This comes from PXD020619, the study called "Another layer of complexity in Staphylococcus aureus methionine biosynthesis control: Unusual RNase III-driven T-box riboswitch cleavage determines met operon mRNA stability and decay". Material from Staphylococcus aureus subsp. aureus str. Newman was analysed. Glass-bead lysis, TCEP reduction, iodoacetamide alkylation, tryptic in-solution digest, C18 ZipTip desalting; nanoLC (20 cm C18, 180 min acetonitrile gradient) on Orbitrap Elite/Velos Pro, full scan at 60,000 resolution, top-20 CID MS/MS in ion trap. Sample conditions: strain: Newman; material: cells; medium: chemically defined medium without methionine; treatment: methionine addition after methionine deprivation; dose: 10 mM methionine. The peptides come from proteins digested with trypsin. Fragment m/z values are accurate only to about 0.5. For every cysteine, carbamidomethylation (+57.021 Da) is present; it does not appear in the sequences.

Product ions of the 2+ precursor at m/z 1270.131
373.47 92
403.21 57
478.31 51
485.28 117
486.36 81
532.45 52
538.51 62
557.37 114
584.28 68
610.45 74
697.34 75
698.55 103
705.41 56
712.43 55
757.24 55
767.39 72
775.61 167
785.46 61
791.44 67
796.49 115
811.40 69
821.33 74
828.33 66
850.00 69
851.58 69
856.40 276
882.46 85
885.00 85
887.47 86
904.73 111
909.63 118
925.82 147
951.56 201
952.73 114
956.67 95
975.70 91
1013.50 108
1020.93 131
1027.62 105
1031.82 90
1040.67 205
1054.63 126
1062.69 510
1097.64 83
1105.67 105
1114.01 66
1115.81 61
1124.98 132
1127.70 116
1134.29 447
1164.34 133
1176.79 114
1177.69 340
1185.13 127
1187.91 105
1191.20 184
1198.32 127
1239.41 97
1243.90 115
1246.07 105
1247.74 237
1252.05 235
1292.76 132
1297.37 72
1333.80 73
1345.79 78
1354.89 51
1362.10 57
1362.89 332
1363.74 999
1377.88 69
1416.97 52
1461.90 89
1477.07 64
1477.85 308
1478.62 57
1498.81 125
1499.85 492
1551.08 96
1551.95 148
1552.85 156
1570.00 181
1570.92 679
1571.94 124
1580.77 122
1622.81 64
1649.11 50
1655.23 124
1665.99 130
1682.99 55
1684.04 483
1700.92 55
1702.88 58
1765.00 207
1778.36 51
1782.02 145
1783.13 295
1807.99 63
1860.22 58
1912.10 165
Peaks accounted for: y3 = 373.47, y5 = 557.37, y7 = 775.61, y8 = 904.73, y9 = 975.70, y10 = 1062.69, y11 = 1177.69, y12 = 1292.76, y13 = 1363.74, y14 = 1499.85, y15 = 1570.92, y16 = 1684.04, y17 = 1783.13, y18 = 1912.10, y21(2+) = 1134.29, y22(2+) = 1191.20, b8 = 856.40, b10 = 1040.67, b11 = 1176.79, b12 = 1247.74, b13 = 1362.89, b14 = 1477.85, b17 = 1765.00, b20(2+) = 1027.62, y16-H2O = 1665.99, b9-H2O = 951.56, y18(2+) or b18(2+) = 956.67, b9-H2O iso1 = 952.73, y15 iso1 = 1571.94
Proposed peptide: ASNPEEEVIAK(+8.01)ADDSAEFAALAFK(+8.01) (99%)
PTMs: a heavy SILAC label on K11 and a heavy SILAC label on K24
Chemical formula: C99[13C]12H171N23[15N]4O40
Share of listed intensity explained: 55%
Bond coverage: 17 of 23
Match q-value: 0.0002
Source protein: Elongation factor G (fusA, A6QEJ9)
Residues: 292-315
Observed mass: 2538.247 Da